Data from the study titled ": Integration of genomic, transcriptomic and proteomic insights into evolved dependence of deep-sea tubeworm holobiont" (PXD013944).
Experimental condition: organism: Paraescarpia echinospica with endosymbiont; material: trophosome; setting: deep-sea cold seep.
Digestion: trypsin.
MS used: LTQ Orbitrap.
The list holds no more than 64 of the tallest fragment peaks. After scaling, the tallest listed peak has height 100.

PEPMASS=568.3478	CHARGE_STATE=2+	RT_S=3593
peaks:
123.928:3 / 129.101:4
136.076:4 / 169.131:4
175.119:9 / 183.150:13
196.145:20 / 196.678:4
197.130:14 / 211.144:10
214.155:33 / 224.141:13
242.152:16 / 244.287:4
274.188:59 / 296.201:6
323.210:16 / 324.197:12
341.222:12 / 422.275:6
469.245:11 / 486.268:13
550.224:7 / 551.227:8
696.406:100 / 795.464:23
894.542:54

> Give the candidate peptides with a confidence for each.
QIVVPLPDVR
Probability: 0.99

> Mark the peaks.
175.119 -> y1, 274.188 -> y2, 486.268 -> y4, 696.406 -> y6, 894.542 -> y8, 242.152 -> b2, 341.222 -> b3, 469.245 -> y4-17, 224.141 -> b2-18, 323.210 -> b3-18, 422.275 -> b4-18, 214.155 -> a2, 183.150 -> PL-28 internal, 197.130 -> VP internal, 211.144 -> PL internal